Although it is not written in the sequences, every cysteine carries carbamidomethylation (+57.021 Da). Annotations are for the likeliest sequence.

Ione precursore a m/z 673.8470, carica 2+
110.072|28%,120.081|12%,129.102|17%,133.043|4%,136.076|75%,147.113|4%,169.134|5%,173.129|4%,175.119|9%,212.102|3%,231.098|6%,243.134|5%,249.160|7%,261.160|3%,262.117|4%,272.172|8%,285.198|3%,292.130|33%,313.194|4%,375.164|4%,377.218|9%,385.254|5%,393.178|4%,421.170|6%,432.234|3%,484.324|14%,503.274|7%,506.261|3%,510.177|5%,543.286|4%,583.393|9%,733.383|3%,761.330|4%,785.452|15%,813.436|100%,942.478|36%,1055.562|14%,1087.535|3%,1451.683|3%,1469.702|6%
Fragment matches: y1 175.119, y3 432.234, y4 503.274, y7 813.436, y8 942.478, y9 1055.562, b3 292.130, int(PN) 212.102, int(IE) 243.134, imm Y 136.076
Suggested sequence: AGYIEPNVAWAR [almost certain, 99%]
Mods: none
Theoretical neutral mass: 1345.6779 Da
Precursor error: +1.2 ppm
Backbone bonds with an ion: 6 of 11
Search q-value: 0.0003
Protein match: Phospholipase B-like (NEMVEDRAFT_v1g167825, A7S8R6)
Protein's organism: Nematostella vectensis

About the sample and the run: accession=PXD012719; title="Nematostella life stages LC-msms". Species: Nematostella vectensis. The digestion used trypsin. The spectra were recorded on Q Exactive. Fragment m/z values are singly charged equivalents where a charge could be assigned, and as recorded otherwise.